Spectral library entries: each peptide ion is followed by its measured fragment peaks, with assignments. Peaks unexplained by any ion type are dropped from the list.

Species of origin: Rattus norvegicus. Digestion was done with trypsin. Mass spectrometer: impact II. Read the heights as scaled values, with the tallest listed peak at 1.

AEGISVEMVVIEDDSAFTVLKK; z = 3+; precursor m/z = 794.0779
mz:173.0944, I:0.473, annotation:a2
mz:201.0859, I:0.334, annotation:b2
mz:258.1072, I:1.000, annotation:b3
mz:261.0893, I:0.253, annotation:internal EM
mz:316.1489, I:0.302, annotation:internal SVE
mz:342.1457, I:0.140, annotation:internal VEM-H2O
mz:360.1581, I:0.255, annotation:internal VEM
mz:371.1936, I:0.183, annotation:b4
mz:388.2914, I:0.154, annotation:y3
mz:447.1890, I:0.213, annotation:internal SVEM
mz:588.4027, I:0.235, annotation:y5
mz:735.4697, I:0.192, annotation:y6
mz:817.3918, I:0.170, annotation:b8
mz:888.4413, I:0.088, annotation:a9
mz:916.4412, I:0.479, annotation:b9
mz:1008.5887, I:0.139, annotation:y9
mz:1123.6107, I:0.307, annotation:y10
mz:1252.6356, I:0.221, annotation:y11
mz:1365.7163, I:0.579, annotation:y12
mz:1464.7980, I:0.260, annotation:y13
Estimated probability: 0.99

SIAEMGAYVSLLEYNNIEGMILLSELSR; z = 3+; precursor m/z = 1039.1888
mz:173.1293, I:0.234, annotation:a2
mz:201.1198, I:0.293, annotation:b2
mz:262.1510, I:0.276, annotation:y2
mz:272.1599, I:0.222, annotation:b3
mz:373.2082, I:0.168, annotation:a4
mz:375.2372, I:0.196, annotation:y3
mz:401.2061, I:0.381, annotation:b4
mz:571.2551, I:0.351, annotation:b6-H2O
mz:589.2689, I:0.340, annotation:b6
mz:591.3055, I:0.919, annotation:y5
mz:660.3045, I:0.341, annotation:b7
mz:704.3892, I:0.238, annotation:y6
mz:930.5663, I:0.512, annotation:y8
mz:991.4539, I:0.252, annotation:b10-H2O
mz:1061.5844, I:0.276, annotation:y9
mz:1118.6193, I:0.588, annotation:y10
mz:1247.6606, I:1.000, annotation:y11
mz:1474.8210, I:0.216, annotation:y13
Estimated probability: 0.99